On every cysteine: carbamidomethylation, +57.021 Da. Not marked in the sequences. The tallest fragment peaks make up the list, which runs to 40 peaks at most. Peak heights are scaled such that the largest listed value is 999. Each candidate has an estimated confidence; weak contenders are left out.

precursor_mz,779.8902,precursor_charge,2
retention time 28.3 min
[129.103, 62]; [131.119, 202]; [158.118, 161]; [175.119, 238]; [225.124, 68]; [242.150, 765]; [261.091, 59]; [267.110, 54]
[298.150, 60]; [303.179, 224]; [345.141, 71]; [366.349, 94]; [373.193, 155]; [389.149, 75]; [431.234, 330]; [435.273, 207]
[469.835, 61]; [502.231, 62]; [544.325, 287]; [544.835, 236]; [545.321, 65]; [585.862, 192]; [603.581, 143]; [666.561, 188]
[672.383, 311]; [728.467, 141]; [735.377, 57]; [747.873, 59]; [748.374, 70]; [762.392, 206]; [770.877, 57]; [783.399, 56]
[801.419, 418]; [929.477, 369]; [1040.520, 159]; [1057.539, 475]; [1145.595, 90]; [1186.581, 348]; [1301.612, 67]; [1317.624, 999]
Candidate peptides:
1. LQMEQQQ(deam)QLQQR: highly likely
Matched intensity: 68%
Bond coverage: 10 of 11
Source protein: Mitochondrial import receptor subunit TOM22 homolog (TOMM22, Q9NS69)
Protein positions: 106-117
Protein's organism: Homo sapiens
Interpreted peaks: y1 175.119 | b2-NH3 225.124 | b2 242.150 | internal ME 261.091 | y2 303.179 | b3 373.193 | internal QME 389.149 | y3 431.234 | b4 502.231 | y4 544.325 | y5 672.383 | parent-H2O^2 770.877 | y6 801.419 | y7 929.477 | y8-NH3 1040.520 | y8 1057.539 | y9 1186.581 | y10 1317.624

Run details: Biological source: Homo sapiens. Experimental condition: run type: fraction series; strain: HEK293; material: cells; dose: 25 µg peptide; fraction: 03. The enzyme used for digestion was trypsin. The data were collected using HCD fragmentation.